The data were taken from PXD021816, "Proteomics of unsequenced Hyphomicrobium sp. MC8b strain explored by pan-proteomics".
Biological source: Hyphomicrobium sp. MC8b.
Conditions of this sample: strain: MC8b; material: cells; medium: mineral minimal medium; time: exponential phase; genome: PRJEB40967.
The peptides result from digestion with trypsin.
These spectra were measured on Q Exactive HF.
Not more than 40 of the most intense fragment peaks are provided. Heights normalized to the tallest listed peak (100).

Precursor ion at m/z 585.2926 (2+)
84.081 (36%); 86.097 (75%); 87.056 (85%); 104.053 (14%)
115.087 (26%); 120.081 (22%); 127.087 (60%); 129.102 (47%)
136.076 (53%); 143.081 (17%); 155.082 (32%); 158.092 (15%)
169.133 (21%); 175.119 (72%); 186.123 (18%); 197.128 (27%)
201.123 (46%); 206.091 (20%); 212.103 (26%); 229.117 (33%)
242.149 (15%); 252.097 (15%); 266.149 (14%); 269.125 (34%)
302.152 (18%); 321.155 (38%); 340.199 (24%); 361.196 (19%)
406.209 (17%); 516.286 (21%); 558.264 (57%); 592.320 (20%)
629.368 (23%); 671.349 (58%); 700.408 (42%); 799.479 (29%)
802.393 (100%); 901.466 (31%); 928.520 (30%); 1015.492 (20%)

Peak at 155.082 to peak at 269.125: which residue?
Difference 114.043, in line with asparagine (N) (residue mass 114.043).

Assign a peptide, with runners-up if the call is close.
GPNVMLGYYR
Conf.: 99%

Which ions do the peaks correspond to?
86.097 is imm L/I, 87.056 is imm N, 104.053 is imm M, 127.087 is a2, 136.076 is imm Y, 155.082 is b2, 158.092 is y1-NH3, 175.119 is y1, 212.103 is internal-PN, 252.097 is b3-NH3, 269.125 is b3, 302.152 is internal-MLG, 321.155 is y2-NH3, 558.264 is y4, 671.349 is y5, 802.393 is y6, 901.466 is y7, 1015.492 is y8

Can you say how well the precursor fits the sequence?
The calculated m/z is 585.2922, so the error is +0.6 ppm.